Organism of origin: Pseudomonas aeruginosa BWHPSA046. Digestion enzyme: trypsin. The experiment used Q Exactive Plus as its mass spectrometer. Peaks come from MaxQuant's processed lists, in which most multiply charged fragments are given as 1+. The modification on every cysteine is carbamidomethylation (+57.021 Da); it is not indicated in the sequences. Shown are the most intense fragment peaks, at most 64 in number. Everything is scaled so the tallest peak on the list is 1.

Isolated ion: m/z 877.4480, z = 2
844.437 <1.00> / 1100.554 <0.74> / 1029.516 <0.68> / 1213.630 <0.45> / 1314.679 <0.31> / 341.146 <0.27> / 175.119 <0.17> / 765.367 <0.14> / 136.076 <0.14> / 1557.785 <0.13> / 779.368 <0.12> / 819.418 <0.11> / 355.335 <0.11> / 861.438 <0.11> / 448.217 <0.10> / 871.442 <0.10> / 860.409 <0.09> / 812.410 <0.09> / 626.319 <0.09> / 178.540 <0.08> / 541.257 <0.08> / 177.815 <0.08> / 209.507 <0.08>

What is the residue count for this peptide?
It contains 16 residues.

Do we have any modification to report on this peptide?
No, there is none to report.

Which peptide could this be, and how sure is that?
VPDQTLAGQPWLSGER - 0.99

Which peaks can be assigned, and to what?
y(1)+ (175.119) | internal PDQ (341.146) | y(4)+ (448.217) | b(5)+ (541.257) | internal PDQTLA (626.319) | b(8)-NH3+ (765.367) | y(7)+ (844.437) | y(9)+ (1029.516) | y(10)+ (1100.554) | y(11)+ (1213.630) | y(12)+ (1314.679) | y(14)+ (1557.785)

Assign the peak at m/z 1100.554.
Identity of m/z 1100.554: y(10)+ - the last 10 residues (AGQPWLSGER), charge 1+.

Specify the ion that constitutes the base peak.
Peak at m/z 844.437, assigned y(7)+: the last 7 residues (PWLSGER), charge 1+.

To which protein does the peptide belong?
Glutathione S-transferase GstB (gstB, A0A0A8RHC9), residues 161 to 176 (other genes whose proteins hold it: 4).